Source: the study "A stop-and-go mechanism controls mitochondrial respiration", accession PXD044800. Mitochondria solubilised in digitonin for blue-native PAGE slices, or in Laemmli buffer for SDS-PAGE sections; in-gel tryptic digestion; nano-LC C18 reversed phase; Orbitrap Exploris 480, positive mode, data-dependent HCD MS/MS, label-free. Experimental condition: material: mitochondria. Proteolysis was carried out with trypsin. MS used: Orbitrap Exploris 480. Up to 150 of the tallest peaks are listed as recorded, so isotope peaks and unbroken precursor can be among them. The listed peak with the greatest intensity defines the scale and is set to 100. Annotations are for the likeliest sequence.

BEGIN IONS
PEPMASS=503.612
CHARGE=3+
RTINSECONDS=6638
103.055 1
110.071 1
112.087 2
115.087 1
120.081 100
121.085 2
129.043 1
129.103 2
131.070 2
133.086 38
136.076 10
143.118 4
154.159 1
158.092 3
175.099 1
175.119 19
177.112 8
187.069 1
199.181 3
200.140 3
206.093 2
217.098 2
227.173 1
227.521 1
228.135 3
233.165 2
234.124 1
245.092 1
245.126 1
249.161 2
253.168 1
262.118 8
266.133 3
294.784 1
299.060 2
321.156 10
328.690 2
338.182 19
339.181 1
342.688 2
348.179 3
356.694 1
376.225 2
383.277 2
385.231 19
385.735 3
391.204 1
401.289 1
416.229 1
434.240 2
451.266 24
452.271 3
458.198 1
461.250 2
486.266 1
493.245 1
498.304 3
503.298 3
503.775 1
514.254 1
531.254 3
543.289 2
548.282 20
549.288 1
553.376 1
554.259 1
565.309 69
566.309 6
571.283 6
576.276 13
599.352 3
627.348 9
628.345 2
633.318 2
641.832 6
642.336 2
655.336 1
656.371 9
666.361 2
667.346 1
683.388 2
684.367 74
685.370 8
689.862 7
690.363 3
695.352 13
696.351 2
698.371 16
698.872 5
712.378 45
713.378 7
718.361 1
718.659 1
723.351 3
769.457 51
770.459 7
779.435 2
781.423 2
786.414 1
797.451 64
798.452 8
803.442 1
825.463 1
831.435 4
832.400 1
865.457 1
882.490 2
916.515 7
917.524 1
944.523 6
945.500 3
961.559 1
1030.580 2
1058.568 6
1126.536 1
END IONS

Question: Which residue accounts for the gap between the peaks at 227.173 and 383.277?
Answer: For a gap of 156.104, the match is arginine (R), with residue mass 156.101.

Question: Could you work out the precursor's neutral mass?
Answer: Mass (neutral) 1507.814 Da, computed as (m/z − 1.00728) × 3.

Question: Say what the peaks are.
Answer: 175.119 is y1, 338.182 is y2, 451.266 is y3, 565.309 is y4, 712.378 is y5, 356.694 is y5^2+, 825.463 is y6, 882.490 is y7, 641.832 is y10^2+, 698.371 is y11^2+, 227.173 is b2, 383.277 is b3, 498.304 is b4, 627.348 is b5, 684.367 is b6, 342.688 is b6^2+, 797.451 is b7, 944.523 is b8, 1058.568 is b9, 158.092 is y1-17, 321.156 is y2-17, 434.240 is y3-17, 548.282 is y4-17, 695.352 is y5-17, 348.179 is y5-17^2+, 865.457 is y7-17, 633.318 is y10-17^2+, 689.862 is y11-17^2+, 666.361 is b6-18, 667.346 is b6-17, 779.435 is b7-18, 199.181 is a2, 599.352 is a5, 656.371 is a6, 769.457 is a7, 200.140 is NL-28 internal, 228.135 is NL internal, 234.124 is FN-28 internal, 262.118 is FN internal, 458.198 is RDEG internal, 112.087 is imm(R-17), 120.081 is imm(F), 136.076 is imm(Y), 121.085 is imm(F) iso1, 452.271 is y3 iso1, 549.288 is y4-17 iso1, 566.309 is y4 iso1, 628.345 is b5 iso1, 642.336 is y10^2+ iso1, 685.370 is b6 iso1, 690.363 is y11-17^2+ iso1, 696.351 is y5-17 iso1, 698.872 is y11^2+ iso1, 713.378 is y5 iso1, 770.459 is a7 iso1, 798.452 is b7 iso1

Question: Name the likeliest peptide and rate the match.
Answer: ILRDEGLFNLYR 99%

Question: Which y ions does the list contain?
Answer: y1, y2, y3, y4, y5, y6, y7, y10 and y11.

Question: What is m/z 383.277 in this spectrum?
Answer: Ion: b3. m/z: 383.277. Corresponds to the first 3 residues (ILR), charge 1+.

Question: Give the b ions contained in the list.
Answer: b2, b3, b4, b5, b6, b7, b8 and b9.